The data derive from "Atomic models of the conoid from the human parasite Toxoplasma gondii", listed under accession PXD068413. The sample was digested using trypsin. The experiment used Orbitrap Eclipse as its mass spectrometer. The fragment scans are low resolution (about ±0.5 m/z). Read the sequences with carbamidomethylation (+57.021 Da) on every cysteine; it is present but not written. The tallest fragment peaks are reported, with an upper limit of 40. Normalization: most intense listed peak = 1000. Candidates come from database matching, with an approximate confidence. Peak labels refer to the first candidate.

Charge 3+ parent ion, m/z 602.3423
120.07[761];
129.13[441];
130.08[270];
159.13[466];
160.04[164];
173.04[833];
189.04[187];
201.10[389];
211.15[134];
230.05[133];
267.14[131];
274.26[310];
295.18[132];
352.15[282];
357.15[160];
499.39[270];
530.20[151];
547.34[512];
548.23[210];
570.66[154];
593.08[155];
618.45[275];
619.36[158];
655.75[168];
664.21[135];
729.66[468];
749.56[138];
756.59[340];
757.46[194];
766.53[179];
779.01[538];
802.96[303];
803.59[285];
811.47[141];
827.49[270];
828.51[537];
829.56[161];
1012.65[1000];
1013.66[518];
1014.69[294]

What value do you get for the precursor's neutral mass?
1804.005 Da, found by subtracting 1.00728 from the m/z and multiplying the difference by 3.

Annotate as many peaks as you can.
y4 = 547.34, y4++ = 274.26, y5 +A = 618.45, y7 +PL = 828.51, y9 +PS = 1012.65, y12++ +GLK = 655.75, y13++ +F = 729.66, y14++ +F = 802.96, b2 +SL = 201.10, y7-NH3 = 811.47, a2 = 173.04, immonium F = 120.07, y4 isotope = 548.23, y7 isotope = 829.56, y9 isotope = 1013.66

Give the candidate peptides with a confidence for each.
{"SLFFGLKPSPLAPFQR": "99%"}

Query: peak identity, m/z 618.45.
m/z 618.45 corresponds to y5, i.e. the last 5 residues (APFQR), charge 1+.

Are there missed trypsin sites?
Missed cleavages: none.

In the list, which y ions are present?
y4, y5, y7, y9, y12, y13 and y14.